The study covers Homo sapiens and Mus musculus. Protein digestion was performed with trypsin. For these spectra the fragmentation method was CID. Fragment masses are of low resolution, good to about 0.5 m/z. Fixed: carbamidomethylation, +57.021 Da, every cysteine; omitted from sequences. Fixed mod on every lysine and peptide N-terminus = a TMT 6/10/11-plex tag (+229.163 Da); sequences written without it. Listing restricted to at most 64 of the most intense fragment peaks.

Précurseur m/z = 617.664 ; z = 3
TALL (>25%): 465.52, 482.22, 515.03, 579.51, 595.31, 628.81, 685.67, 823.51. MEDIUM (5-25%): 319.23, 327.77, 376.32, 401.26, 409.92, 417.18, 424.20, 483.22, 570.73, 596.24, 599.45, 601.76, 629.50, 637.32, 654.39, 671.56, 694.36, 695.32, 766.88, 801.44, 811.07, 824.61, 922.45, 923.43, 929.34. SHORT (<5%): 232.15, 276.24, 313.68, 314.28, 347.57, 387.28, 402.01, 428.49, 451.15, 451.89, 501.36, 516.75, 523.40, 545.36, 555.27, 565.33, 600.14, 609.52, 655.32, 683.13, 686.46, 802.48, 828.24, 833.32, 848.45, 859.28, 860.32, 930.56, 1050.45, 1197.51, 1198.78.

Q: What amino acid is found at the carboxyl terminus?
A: Arginine, written R.

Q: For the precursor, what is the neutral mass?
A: 1849.970 Da, found by subtracting 1.00728 from the m/z and multiplying the difference by 3.

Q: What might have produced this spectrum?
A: GHMVFQVEVLYSGR
ID confidence: 99%

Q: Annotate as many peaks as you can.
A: 579.51 [b8++], 465.52 [b6++], 515.03 [b7++], 823.51 [y7], 482.22 [y4], 685.67 [b10++], 595.31 [y5], 628.81 [b9++], 694.36 [y6], 654.39 [b4], 599.45 [y10++], 922.45 [y8], 319.23 [y3], 801.44 [b5], 327.77 [b4++], 596.24 [y5 iso1], 824.61 [y7 iso1], 401.26 [b5++], 766.88 [b11++], 695.32 [y6 iso1], 424.20 [b2], 483.22 [y4 iso1], 929.34 [b6], 655.32 [b4 iso1], 232.15 [y2], 555.27 [b3], 1050.45 [y9], 802.48 [b5 iso1], 1197.51 [y10]

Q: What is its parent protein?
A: Sorting nexin 22 (Snx22, Q8C084, Mus musculus), residues 23 to 36.